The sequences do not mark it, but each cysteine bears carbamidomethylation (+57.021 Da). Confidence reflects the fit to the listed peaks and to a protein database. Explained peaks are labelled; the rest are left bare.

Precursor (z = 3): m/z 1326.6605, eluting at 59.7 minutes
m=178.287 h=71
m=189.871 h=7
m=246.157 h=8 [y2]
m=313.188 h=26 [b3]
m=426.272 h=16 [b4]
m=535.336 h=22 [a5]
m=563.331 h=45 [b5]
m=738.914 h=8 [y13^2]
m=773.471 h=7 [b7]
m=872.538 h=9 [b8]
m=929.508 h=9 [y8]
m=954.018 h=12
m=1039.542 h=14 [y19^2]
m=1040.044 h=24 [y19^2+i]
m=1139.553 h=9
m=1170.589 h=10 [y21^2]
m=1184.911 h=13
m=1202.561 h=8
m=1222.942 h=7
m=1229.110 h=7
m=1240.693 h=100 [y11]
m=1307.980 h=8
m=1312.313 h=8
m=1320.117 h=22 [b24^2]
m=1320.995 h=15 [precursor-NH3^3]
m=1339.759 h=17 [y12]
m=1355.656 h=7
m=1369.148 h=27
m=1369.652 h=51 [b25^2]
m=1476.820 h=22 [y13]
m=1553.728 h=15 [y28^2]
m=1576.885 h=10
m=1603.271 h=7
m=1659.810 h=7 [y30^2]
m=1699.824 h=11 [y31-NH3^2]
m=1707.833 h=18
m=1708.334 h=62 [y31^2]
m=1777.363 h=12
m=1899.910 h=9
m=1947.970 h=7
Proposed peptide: AIQLHPLVCAAYN[+0.9840]ADFDGDQMAVHVPLTLEAQLEAR (favoured); or AIQLHPLVCAAYNADFDGDQ[+0.9840]MAVHVPLTLEAQLEAR (outside chance)
The peaks do not settle the modification site.

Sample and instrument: The analysed material came from Escherichia coli. Conditions of this sample: fraction: peptide SEC fraction 5. Enzyme used for proteolysis: trypsin. Fragmentation was carried out by HCD, with Orbitrap Fusion Lumos as the instrument.